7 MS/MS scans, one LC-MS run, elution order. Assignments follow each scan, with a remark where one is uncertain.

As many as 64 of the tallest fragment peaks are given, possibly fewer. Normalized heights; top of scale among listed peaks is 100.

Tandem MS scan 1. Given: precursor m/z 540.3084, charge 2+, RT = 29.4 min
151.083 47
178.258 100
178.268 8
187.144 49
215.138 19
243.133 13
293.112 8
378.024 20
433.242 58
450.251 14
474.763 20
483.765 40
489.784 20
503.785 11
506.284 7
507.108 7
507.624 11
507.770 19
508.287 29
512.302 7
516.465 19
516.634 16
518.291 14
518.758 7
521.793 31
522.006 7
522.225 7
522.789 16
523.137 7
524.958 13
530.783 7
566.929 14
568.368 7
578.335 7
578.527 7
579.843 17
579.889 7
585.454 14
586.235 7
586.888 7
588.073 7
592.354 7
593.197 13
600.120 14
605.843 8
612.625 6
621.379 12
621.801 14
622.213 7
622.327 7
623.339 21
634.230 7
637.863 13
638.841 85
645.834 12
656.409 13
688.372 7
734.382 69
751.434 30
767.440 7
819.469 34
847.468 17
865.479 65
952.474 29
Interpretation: not identified

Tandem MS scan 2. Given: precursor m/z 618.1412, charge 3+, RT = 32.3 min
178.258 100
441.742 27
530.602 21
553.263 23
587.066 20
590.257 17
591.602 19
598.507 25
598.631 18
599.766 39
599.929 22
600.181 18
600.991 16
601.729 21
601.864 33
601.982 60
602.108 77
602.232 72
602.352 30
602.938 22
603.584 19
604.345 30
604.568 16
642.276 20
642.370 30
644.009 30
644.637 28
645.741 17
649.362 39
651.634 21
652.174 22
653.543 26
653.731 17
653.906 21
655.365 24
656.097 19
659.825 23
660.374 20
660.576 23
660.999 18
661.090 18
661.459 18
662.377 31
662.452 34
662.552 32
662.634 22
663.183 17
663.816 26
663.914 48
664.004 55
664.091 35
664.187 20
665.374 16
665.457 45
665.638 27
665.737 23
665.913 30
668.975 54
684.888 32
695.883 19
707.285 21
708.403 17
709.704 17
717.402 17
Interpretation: none found

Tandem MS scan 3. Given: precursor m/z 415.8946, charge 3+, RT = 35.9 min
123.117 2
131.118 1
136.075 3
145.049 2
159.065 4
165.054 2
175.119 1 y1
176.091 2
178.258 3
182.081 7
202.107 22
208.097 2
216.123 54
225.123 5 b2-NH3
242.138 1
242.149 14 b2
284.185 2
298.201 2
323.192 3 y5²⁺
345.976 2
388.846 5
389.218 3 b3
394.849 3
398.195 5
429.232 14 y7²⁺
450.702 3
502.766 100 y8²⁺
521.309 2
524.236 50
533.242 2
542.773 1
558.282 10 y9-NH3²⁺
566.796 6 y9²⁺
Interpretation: LQFPDRSVQR 0.95
Elemental formula: C54H88N18O16
Calculated monoisotopic mass: 1244.6626 Da
Precursor mass error: -0.5 ppm
Cleavages seen: 5 of 9

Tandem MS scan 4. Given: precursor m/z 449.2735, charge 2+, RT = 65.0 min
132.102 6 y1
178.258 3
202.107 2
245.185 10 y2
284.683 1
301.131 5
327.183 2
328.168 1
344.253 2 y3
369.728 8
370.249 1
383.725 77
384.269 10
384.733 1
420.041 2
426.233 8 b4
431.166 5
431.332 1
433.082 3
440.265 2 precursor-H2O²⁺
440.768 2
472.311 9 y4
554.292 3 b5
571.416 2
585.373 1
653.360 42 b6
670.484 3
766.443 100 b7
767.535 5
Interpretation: LPNTQVLL 0.35 or TPAGVQVIL 0.30 or QPTVQVLL 0.25

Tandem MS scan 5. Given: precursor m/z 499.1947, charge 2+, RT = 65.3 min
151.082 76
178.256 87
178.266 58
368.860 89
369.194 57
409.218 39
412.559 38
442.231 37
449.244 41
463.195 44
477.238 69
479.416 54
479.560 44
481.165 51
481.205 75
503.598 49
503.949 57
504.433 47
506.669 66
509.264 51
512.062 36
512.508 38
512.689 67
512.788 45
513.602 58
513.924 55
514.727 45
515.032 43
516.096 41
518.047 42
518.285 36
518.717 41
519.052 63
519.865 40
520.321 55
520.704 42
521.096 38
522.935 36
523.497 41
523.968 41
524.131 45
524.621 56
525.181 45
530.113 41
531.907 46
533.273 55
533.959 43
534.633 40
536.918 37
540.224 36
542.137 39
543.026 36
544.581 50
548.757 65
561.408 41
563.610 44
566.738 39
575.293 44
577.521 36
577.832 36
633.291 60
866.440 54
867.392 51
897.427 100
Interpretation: unidentified

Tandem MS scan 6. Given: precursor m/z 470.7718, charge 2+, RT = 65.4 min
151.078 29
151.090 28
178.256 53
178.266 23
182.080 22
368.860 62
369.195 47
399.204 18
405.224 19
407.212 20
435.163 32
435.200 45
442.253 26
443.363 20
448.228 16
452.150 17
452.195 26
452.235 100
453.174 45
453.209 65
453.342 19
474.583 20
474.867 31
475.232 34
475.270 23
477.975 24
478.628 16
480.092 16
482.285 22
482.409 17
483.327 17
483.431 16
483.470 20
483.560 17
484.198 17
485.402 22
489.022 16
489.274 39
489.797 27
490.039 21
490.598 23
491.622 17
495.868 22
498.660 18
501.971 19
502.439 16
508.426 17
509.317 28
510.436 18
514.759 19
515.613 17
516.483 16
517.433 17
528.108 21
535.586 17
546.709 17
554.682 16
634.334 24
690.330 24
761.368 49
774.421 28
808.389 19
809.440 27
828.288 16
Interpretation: unknown

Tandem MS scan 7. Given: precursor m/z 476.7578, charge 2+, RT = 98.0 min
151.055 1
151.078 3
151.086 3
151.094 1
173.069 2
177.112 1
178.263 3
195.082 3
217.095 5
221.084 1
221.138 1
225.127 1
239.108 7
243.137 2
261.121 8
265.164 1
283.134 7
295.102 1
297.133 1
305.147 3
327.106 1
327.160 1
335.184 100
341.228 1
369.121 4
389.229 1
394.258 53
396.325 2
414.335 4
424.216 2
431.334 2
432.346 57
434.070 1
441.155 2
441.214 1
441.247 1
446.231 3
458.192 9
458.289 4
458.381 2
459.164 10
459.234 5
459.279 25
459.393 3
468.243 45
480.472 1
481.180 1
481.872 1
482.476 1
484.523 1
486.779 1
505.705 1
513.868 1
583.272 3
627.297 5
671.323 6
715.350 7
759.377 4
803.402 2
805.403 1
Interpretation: no peptide assigned

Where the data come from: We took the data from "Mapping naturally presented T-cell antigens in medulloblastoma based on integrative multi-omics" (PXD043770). Biological source: Homo sapiens. Recorded for this sample: material: brain tumor tissue; clinical group: medulloblastoma; extract: HLA class I immunoprecipitation (W6/32). Take into account that no protease digestion was applied to these peptides. Instrument and fragmentation method: Orbitrap Fusion Lumos, CID.